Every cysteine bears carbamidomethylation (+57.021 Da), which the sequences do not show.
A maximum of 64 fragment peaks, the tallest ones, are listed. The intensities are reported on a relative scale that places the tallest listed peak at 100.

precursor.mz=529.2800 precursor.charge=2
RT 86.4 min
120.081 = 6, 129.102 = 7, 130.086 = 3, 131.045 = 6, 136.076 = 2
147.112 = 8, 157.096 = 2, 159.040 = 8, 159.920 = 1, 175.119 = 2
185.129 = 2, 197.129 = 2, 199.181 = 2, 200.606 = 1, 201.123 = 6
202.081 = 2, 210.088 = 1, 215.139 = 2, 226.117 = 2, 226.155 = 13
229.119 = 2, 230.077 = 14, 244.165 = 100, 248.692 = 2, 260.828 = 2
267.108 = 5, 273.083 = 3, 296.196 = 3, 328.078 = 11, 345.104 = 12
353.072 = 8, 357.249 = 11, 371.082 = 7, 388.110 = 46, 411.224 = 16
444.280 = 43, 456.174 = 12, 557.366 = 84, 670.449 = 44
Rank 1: [Carbamyl]-DNDLISLPK
Confidence in the match: probable, 90%
PTMs: carbamylation on the N-terminus
Molecular formula: C45H76N12O17
Precursor mass error: +0.3 ppm
Intensity explained: 81%
Bonds covered: 8 of 8
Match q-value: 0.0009
Measured neutral mass: 1056.545 Da
Order not shown by the fragments: none
Labelled peaks: 129.102 y1-H2O, 130.086 y1-NH3, 131.045 a1, 147.112 y1, 159.040 b1, 201.123 internal IS, 202.081 internal ND-CO, 226.155 y2-H2O, 229.119 internal DL, 230.077 internal ND, 244.165 y2, 273.083 b2, 357.249 y3, 371.082 b3-NH3, 388.110 b3, 444.280 y4, 557.366 y5, 670.449 y6

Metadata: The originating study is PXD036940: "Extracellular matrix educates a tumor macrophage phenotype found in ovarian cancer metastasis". Source species: Homo sapiens. Enzymatic digestion was performed using trypsin. Data acquired on Q Exactive.